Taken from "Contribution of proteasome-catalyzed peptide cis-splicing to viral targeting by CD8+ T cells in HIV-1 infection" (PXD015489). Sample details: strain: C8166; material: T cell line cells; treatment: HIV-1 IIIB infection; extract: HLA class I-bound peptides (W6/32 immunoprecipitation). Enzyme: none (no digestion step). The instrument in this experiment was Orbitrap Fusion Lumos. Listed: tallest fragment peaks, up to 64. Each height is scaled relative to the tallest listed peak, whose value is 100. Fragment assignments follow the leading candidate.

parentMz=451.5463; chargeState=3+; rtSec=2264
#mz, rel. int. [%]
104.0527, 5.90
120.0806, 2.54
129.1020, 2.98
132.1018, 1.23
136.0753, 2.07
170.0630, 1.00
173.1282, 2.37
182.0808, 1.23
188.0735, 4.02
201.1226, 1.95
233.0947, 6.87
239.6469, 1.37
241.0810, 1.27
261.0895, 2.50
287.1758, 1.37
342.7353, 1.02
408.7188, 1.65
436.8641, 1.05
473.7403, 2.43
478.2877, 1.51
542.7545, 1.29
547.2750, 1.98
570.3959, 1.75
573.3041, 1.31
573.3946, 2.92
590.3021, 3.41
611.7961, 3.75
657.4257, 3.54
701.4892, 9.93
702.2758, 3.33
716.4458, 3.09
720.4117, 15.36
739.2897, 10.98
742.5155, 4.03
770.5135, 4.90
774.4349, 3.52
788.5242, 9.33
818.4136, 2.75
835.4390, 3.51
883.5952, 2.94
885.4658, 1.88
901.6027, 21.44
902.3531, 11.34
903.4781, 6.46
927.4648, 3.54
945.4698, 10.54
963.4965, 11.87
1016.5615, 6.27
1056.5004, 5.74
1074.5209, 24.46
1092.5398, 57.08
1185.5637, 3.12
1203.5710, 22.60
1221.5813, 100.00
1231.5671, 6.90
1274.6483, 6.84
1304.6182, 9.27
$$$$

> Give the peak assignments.
104.0527 is M immonium; 120.0806 is F immonium; 233.0947 is a2; 239.6469 is y3^2+; 261.0895 is b2; 473.7403 is y7-NH3^2+; 478.2877 is y3; 590.3021 is y4-NH3; 720.4117 is y5; 818.4136 is y6-NH3; 835.4390 is y6; 963.4965 is y7; 1074.5209 is y8-H2O; 1092.5398 is y8; 1203.5710 is y9-H2O; 1221.5813 is y9

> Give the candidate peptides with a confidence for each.
MEEQDLERRF (99%)

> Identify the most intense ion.
m/z 1221.5813 corresponds to y9, i.e. the last 9 residues (EEQDLERRF), charge 1+.